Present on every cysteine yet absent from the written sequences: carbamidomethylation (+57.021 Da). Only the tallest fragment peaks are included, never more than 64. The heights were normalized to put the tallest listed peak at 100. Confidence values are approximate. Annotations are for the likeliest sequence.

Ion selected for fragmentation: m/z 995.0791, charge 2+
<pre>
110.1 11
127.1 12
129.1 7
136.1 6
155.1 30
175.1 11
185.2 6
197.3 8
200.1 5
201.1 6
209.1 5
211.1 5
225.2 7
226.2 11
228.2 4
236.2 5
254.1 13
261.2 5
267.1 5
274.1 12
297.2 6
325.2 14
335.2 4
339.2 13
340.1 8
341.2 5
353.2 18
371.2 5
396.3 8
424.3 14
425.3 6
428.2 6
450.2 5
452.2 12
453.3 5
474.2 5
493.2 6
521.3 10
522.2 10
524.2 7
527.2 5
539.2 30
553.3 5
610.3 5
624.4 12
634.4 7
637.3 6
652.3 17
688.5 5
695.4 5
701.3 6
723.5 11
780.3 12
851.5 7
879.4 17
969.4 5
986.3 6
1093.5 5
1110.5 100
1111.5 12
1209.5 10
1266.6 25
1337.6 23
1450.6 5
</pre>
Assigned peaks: 175.1 is y1 +R, 274.1 is y2 +V, 474.2 is y4 +AE, 701.3 is y6 +NI, 1110.5 is y10, 1209.5 is y11 +V, 1266.6 is y12 +G, 1337.6 is y13 +A, 1450.6 is y14 +I, 155.1 is b1 +[+26.0157]-K, 254.1 is b2 +V, 353.2 is b3 +V, 424.3 is b4 +A, 539.2 is b5 +D, 652.3 is b6 +I, 723.5 is b7 +A, 780.3 is b8 +G, 879.4 is b9 +V, 524.2 is b11++ +PA, 1093.5 is y10-NH3, 236.2 is b2-H2O, 335.2 is b3-H2O, 521.3 is b5-H2O, 634.4 is b6-H2O, 127.1 is a1, 226.2 is a2, 325.2 is a3, 396.3 is a4, 624.4 is a6, 695.4 is a7, 851.5 is a9, 1111.5 is y10 13C
Likeliest peptide: [+26.0157]-KVVADIAGVPAQINIAEVR, probability 75%
Measured neutral mass: 1988.144 Da

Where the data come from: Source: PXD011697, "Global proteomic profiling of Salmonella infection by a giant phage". Species: Salmonella phage SPN3US. Conditions of this sample: material: cells; medium: M9CA medium with glucose. The digestion used trypsin. Tandem mass spectra were obtained on Orbitrap Fusion Lumos. Fragments were measured at unit resolution, so match them within 0.5 m/z.